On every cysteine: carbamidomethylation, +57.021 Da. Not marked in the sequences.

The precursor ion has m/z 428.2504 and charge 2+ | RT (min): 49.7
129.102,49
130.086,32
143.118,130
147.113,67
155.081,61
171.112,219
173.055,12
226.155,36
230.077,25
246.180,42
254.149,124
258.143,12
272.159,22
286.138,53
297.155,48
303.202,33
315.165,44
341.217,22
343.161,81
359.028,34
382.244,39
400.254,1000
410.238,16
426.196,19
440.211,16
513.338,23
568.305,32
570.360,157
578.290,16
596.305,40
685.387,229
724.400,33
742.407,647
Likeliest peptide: LGDGIPGVK [confident]
Calculated mass: 854.4862 Da | Precursor error: +0.1 ppm | Share of listed intensity explained: 91% | Cleavages seen: 8 of 8 | From protein: Stress-response A/B barrel domain-containing protein (AXG93_3128s1120, A0A176WGP8) | Position in protein: 35-43 | Taxon: Marchantia polymorpha | Order taken from the database: none
Assignments:
y1: 147.113
y2: 246.180
y3: 303.202
y4: 400.254
y5: 513.338
y6: 570.360
y7: 685.387
y8: 742.407
b2: 171.112
b3: 286.138
b4: 343.161
y1-H2O: 129.102
y1-NH3: 130.086
y4-H2O: 382.244
y8-H2O: 724.400
a2: 143.118
a3: 258.143
a4: 315.165
int PG: 155.081
int GD: 173.055
int GDG: 230.077
int PGV: 254.149

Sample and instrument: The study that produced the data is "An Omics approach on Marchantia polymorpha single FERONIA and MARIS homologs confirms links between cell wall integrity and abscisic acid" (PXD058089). Organism of origin: Marchantia polymorpha. Sample conditions: run type: fraction series; material: thallus with rhizoids; pooled conditions: Tak-1, Tak-2, Mpfer-1, Mpmri-1; extract: strong cation exchange fractionation; fraction: SCX fraction 6. Proteins were digested with trypsin. Instrument: Q Exactive Plus, HCD.